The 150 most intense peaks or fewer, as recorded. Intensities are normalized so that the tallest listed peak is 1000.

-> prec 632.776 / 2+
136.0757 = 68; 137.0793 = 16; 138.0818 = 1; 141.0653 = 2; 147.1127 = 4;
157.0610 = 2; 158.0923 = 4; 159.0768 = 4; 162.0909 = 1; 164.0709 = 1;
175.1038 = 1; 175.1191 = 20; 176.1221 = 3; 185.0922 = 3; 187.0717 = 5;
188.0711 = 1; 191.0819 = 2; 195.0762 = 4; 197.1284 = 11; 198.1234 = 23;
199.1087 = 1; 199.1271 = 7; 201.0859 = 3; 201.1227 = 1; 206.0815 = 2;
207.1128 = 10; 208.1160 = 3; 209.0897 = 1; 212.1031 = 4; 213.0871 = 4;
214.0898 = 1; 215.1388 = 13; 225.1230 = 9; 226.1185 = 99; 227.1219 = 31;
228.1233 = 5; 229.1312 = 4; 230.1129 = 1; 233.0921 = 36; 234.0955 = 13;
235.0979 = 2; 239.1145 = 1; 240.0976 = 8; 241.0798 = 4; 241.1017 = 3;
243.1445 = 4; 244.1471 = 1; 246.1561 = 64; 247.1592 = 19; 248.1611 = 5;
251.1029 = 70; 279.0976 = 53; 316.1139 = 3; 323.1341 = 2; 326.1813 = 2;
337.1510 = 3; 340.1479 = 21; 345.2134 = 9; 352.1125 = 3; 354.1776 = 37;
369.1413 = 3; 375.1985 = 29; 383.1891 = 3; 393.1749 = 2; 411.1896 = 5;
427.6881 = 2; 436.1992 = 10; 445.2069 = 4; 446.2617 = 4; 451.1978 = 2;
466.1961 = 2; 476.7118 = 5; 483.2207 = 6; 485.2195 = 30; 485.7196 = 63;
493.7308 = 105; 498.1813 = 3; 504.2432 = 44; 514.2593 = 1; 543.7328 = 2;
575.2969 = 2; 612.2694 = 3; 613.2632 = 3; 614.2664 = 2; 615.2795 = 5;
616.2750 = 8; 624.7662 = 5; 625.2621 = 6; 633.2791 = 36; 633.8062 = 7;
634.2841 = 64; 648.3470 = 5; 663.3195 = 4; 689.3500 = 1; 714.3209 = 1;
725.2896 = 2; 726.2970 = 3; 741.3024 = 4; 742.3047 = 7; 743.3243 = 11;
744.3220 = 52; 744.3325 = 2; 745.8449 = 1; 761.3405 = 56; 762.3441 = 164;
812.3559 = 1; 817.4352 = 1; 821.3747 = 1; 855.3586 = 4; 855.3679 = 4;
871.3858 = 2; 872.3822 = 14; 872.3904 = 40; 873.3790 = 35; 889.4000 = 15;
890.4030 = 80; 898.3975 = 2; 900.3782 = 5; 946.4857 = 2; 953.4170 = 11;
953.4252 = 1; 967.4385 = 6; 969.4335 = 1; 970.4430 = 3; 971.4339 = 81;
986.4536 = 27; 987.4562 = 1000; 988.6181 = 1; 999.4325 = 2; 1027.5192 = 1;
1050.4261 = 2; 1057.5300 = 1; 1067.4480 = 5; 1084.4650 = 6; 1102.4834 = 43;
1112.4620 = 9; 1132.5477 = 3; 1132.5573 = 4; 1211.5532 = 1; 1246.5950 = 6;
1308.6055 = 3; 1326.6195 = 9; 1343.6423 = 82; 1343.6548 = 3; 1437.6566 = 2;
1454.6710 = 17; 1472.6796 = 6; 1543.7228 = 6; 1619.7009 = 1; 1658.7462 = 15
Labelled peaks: Imm-Y at 136.0757 | Imm-Y 13C at 137.0793 | Imm-Y 13C2 at 138.0818 | y1-17 at 158.0923 | y1 at 175.1191 | y1 13C at 176.1221 | y2-17 at 229.1312 | y2 at 246.1561 | y2 13C at 247.1592 | y2 13C2 at 248.1611 | a2 at 251.1029 | b2 at 279.0976 | PQQ internal at 354.1776 | y3 at 375.1985 | y7-18^2+ at 436.1992 | y7^2+ at 445.2069 | PQQE internal at 483.2207 | y8-17^2+ at 485.2195 | y8^2+ at 493.7308 | y4 at 504.2432 | y5-18 at 615.2795 | PQQEEE internal at 741.3024 | y6-17 at 744.3220 | y6 at 761.3405 | y7-18 at 871.3858 | y7-17 at 872.3822 | y7 at 889.4000 | y8-17 at 969.4335 | y8 at 986.4536
Likeliest peptide: YDPQQEEEAR, high, 99%
Modified residues: none | Chemical formula: C52H77N15O22 | Explained intensity: 25% | Backbone bonds with an ion: 7 of 9

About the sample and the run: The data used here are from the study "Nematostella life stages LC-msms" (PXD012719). In terms of species, the sample is from Nematostella vectensis. The peptides come from proteins digested with trypsin. The experiment used Q Exactive as its mass spectrometer. Fragment m/z values are singly charged equivalents where a charge could be assigned, and as recorded otherwise.